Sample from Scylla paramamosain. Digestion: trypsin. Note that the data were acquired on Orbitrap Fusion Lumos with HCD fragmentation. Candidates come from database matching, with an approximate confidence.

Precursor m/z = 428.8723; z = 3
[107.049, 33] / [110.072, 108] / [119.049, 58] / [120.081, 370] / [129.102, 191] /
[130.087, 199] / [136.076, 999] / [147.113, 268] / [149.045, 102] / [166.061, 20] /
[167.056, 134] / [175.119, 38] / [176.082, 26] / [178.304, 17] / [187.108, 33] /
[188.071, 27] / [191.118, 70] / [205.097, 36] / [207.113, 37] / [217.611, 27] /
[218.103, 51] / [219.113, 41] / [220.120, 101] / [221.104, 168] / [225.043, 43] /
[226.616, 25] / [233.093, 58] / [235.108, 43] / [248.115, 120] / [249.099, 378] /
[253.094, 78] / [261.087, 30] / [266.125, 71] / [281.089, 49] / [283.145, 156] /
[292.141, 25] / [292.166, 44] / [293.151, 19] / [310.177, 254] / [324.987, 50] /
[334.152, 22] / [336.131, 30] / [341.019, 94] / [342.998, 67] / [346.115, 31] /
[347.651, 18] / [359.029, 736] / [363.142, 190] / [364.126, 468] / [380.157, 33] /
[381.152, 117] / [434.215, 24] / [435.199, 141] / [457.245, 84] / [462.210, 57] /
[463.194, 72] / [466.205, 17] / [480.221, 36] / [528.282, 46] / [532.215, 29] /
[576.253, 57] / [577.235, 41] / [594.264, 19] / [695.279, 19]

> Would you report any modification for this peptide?
No, nothing to report.

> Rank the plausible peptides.
  QHDVNYAFYK | 99%

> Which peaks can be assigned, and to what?
110.072 (immonium H), 120.081 (immonium F), 129.102 (y1-H2O), 130.087 (y1-NH3), 136.076 (immonium Y), 147.113 (y1), 191.118 (internal AF-CO), 207.113 (internal YA-CO), 219.113 (internal AF), 235.108 (internal YA), 248.115 (b2-H2O), 249.099 (b2-NH3), 253.094 (internal HD), 266.125 (b2), 292.166 (y2-H2O), 293.151 (y2-NH3), 310.177 (y2), 363.142 (b3-H2O), 364.126 (b3-NH3), 381.152 (b3), 457.245 (y3), 462.210 (b4-H2O), 463.194 (b4-NH3), 466.205 (internal HDVN), 480.221 (b4), 528.282 (y4), 576.253 (b5-H2O), 577.235 (b5-NH3), 594.264 (b5)

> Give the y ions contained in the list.
y1, y2, y3 and y4.

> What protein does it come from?
Cryptocyanin (O3P69_003801, A0AAW0UGX5), residues 35 to 44; number of other genes with the same peptide: 6.

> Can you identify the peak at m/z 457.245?
m/z 457.245 is assigned as y3, that is, the last 3 residues (FYK), charge 1+.